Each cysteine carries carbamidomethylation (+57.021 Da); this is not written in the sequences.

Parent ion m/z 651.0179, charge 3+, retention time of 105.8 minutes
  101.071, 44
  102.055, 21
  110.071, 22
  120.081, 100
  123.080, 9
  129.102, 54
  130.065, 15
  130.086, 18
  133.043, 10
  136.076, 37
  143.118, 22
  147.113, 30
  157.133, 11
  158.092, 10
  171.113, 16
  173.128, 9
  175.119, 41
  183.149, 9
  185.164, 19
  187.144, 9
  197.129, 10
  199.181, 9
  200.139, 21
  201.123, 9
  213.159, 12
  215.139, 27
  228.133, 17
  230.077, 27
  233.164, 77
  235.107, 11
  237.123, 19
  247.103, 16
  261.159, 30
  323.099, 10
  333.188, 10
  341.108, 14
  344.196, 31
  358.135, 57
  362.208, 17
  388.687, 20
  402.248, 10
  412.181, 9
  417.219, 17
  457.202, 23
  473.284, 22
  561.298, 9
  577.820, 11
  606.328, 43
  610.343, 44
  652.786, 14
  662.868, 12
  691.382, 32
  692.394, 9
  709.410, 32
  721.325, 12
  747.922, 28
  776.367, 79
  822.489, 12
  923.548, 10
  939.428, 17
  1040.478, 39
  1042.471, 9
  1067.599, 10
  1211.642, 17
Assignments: 175.119 [y1 +R], 402.248 [y3 +VQ], 473.284 [y4 +A], 610.343 [y5 +H], 709.410 [y6 +V], 822.489 [y7 +I], 923.548 [y8 +T], 1067.599 [y10 +GS], 577.820 [y11(2+) +S], 1211.642 [y12 +G], 606.328 [y12(2+)], 662.868 [y13(2+) +I], 691.382 [y14(2+) +G], 747.922 [y15(2+) +L], 230.077 [b2 +N[Deamidated]N], 358.135 [b3 +Q], 457.202 [b4 +V], 158.092 [y1-NH3], 692.394 [y6-NH3], 341.108 [b3-NH3], 228.133 [int. GIG], 101.071 [Imm-Q], 110.071 [Imm-H]
Best candidate: N[Deamidated]NQVLGIGSGSTIVHAVQR
Posterior probability: 55%
Next best: NN[Deamidated]QVLGIGSGSTIVHAVQR, probability 40%
The peaks do not settle the modification site.
Source protein: Ribose-5-phosphate isomerase (RPIA, P49247) | Residues: 96-114 | Species: Homo sapiens

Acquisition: organism=Homo sapiens. Recorded for this sample: strain: primary erythroid progenitor (CFU-E) cells; material: whole cell lysate; clinical group: healthy donor; treatment: unstimulated, growth factor deprived; method: label-free LC-MS/MS, Q Exactive. Peptides were produced with trypsin as the protease. Frag. method: HCD.